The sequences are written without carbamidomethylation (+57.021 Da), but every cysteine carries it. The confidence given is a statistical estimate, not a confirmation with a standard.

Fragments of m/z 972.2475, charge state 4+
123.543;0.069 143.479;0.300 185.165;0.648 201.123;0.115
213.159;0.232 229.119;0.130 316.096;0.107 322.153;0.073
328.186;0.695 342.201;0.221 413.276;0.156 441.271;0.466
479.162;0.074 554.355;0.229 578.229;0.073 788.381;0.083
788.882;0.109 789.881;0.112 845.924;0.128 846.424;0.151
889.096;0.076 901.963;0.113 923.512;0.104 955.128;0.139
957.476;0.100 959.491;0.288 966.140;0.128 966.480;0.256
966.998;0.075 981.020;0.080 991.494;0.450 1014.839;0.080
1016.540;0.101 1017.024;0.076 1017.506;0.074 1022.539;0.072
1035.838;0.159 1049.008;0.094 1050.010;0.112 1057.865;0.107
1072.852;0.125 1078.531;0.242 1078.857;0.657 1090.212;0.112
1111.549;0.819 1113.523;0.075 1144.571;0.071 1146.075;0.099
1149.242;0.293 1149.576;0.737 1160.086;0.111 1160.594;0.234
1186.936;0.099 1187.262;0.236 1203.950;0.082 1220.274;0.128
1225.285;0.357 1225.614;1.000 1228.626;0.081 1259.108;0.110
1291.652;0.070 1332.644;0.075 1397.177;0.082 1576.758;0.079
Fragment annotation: 322.15 [y2 +M[Oxidation]R], 991.49 [y16 2+], 1049.01 [y17 2+ +D], 1113.52 [y18 2+ +E], 1259.11 [y20 2+ +YK], 1332.64 [y21 2+ +F], 955.13 [y23 3+ +AQ], 1035.84 [y25 3+ +EL], 1078.53 [y26 3+ +Q], 1111.55 [y27 3+ +V], 1149.24 [y28 3+ +I], 1186.94 [y29 3+ +L], 1225.29 [y30 3+ +D], 213.16 [b2 +VI], 328.19 [b3 +D], 441.27 [b4 +L], 554.36 [b5 +I], 959.49 [y16-CH4SO 2+], 185.17 [a2], 413.28 [a4], 201.12 [internal-ID-CO], 229.12 [internal-ID], 342.20 [internal-IDL], 1078.86 [y26 3+ isotope], 1149.58 [y28 3+ isotope], 1187.26 [y29 3+ isotope], 1225.61 [y30 3+ isotope]
Candidate: VIDLIVQELAQFYKEDPNALFTLFNDRIEEM[Oxidation]R
How sure: fairly high, 90%
Theoretical neutral mass: 3884.9659 Da; Precursor error: -1.3 ppm; Bonds covered: 13 of 31; Taxon: Caenorhabditis elegans; Order not fixed by the main ion series: V1-I2, E8-L9, A10-Q11, Y13-K14, P17-E30, M31-R32

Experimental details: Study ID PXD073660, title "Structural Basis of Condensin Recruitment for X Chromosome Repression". The sample under study is from Caenorhabditis elegans. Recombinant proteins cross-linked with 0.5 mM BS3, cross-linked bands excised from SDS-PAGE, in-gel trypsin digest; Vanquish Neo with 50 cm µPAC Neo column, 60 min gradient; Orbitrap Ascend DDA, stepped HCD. Conditions of this sample: treatment: BS3 cross-linking; dose: 0.5 mM BS3; extract: in-gel trypsin digest of cross-linked bands. Digestion: trypsin. MS/MS acquired on Orbitrap Ascend.